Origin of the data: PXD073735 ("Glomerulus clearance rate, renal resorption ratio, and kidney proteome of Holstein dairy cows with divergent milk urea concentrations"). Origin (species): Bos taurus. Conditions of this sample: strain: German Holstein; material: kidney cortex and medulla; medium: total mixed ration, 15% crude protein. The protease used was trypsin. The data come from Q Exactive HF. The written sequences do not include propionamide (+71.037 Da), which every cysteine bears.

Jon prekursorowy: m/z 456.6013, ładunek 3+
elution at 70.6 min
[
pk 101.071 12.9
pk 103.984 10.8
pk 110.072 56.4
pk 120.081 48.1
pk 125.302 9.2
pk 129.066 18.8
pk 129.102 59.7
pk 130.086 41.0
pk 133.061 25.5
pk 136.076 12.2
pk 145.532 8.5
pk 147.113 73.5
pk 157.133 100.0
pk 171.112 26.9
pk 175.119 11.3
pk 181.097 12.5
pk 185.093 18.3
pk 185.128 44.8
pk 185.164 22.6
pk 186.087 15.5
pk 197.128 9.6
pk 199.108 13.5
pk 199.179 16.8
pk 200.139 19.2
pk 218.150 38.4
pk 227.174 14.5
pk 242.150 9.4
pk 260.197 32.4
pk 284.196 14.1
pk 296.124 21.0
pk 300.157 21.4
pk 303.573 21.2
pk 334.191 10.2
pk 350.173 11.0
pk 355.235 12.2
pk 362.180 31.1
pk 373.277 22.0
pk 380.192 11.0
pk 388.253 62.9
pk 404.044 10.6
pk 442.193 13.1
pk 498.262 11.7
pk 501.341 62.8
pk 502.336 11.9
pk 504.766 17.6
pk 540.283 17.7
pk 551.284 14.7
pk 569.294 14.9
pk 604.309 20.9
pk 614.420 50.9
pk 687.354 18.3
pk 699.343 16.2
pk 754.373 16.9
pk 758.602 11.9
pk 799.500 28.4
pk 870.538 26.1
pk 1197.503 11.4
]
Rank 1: ALDPTAGQLLGLAK - confident
Molecular formula: C61H106N16O19 | Intensity explained: 61% | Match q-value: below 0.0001 | Order taken from the database: A1-L2, P4-T5, G7-Q8, G11-L12
Explained peaks: 101.071 is imm(Q), 129.066 is internal-AG, 129.102 is y1-H2O, 130.086 is y1-NH3, 147.113 is y1, 157.133 is a2, 171.112 is internal-LG, 181.097 is internal-PT-H2O, 185.128 is b2, 186.087 is internal-GQ, 199.108 is internal-PT, 199.179 is internal-LL-CO, 200.139 is y2-H2O, 218.150 is y2, 227.174 is internal-LL, 242.150 is internal-QL, 284.196 is internal-LLG, 300.157 is b3, 355.235 is internal-QLL, 388.253 is y4, 498.262 is b5, 501.341 is y5, 551.284 is b6-H2O, 569.294 is b6, 614.420 is y6, 754.373 is b8, 799.500 is y8, 870.538 is y9